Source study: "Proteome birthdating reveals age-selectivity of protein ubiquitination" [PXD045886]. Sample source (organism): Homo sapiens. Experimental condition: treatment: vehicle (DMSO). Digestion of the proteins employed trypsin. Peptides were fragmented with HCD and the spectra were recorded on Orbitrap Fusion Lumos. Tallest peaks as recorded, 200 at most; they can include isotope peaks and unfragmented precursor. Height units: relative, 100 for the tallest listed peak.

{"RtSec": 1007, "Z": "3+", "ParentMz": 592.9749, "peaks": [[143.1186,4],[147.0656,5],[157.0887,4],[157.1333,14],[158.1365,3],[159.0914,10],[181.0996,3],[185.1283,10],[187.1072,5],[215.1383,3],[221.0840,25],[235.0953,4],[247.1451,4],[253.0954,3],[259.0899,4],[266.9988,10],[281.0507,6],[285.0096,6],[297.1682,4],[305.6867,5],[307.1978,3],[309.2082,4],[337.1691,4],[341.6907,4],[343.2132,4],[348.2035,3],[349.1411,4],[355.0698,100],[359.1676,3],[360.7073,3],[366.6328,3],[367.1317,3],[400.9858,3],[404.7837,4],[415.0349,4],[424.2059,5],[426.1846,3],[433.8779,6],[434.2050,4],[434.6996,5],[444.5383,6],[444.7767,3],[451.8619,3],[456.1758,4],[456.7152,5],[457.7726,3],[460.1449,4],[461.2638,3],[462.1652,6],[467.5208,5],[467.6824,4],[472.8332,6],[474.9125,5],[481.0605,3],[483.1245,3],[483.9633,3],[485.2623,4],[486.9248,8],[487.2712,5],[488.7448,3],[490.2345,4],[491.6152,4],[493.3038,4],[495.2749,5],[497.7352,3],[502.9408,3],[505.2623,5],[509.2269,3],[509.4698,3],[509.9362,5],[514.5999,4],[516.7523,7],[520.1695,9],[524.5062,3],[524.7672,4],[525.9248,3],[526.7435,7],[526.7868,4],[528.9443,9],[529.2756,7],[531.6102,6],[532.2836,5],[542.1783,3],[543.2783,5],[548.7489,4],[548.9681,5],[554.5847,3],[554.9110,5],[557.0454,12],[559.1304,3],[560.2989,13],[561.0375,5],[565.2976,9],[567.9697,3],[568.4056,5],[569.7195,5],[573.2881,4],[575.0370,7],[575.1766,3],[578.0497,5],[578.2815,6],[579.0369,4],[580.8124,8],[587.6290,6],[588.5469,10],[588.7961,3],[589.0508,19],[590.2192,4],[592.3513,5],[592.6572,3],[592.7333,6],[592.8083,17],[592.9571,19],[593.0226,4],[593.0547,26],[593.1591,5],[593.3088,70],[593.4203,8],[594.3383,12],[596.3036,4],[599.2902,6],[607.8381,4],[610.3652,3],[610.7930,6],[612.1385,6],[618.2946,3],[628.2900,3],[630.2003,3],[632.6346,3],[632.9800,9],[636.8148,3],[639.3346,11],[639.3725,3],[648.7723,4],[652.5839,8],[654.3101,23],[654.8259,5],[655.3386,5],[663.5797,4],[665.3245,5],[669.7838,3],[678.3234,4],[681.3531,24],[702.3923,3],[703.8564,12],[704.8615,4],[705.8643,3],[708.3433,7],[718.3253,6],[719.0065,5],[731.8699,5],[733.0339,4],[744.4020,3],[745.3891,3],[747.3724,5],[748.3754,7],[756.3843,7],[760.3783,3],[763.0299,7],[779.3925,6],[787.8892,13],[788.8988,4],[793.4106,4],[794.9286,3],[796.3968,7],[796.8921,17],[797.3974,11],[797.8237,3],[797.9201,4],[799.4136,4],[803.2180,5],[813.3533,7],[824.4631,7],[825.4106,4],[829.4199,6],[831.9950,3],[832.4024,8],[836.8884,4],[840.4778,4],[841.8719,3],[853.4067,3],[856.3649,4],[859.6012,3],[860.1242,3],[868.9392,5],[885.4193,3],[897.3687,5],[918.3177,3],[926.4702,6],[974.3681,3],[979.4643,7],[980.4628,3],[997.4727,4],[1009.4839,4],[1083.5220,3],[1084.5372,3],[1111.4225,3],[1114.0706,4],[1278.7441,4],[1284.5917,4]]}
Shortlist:
- LAWVSHDSTVSVADASK[+4.0251] 0.50
Neutral mass: 1775.903 Da
Fragment matches:
157.1333	a(2)
158.1365	a(2) isotope
159.0914	imm. W
185.1283	b(2)
309.2082	y(3)
343.2132	a(3)
490.2345	b(9)-H2O^2
495.2749	y(5)
610.7930	y(12)^2
654.3101	y(13)^2
703.8564	y(14)^2
787.8892	y(15)-H2O^2
796.8921	y(15)^2
797.3974	y(15)^2 isotope
832.4024	y(16)^2
979.4643	b(9)-H2O
980.4628	b(9)-H2O isotope
997.4727	b(9)
1083.5220	y(11)